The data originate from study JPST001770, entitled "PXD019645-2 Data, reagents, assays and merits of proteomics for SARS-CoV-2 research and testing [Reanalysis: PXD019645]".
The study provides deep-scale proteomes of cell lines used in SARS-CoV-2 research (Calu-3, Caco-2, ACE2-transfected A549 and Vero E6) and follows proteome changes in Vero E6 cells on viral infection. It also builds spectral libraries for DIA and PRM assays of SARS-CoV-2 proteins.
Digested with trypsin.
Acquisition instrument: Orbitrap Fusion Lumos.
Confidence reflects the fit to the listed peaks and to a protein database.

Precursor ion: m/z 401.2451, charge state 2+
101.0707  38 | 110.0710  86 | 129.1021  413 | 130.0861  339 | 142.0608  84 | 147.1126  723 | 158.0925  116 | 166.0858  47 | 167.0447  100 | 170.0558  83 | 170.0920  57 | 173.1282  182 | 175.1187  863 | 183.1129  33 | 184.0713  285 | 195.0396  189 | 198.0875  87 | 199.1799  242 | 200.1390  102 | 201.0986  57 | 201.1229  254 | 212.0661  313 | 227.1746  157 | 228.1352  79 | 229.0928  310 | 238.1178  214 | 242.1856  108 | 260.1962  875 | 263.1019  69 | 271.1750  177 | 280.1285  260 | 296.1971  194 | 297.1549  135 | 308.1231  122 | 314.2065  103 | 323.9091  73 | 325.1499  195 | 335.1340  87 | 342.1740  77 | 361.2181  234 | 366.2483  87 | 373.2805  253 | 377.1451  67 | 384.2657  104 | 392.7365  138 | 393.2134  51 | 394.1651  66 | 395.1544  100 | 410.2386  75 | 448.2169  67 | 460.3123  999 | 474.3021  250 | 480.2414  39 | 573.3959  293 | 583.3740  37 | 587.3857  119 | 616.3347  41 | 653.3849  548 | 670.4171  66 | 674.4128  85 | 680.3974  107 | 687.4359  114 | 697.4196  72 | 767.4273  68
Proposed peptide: NNISILK (99%)
Explained intensity: 45% | Bond coverage: 6 of 6 | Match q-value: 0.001 | Precursor neutral mass: 800.476 Da
Explained peaks:
y1 +K 147.1126
y2 +L 260.1962
y3 +I 373.2805
y4 +S 460.3123
y5 +I 573.3959
y6 +N 687.4359
b2 +NN 229.0928
b3 +I 342.1740
y1-H2O 129.1021
y1-NH3 130.0861
y2-H2O 242.1856
y6-NH3 670.4171
b2-NH3 212.0661
b3-NH3 325.1499
a2 201.0986
int ISI-H2O 296.1971
int ISI 314.2065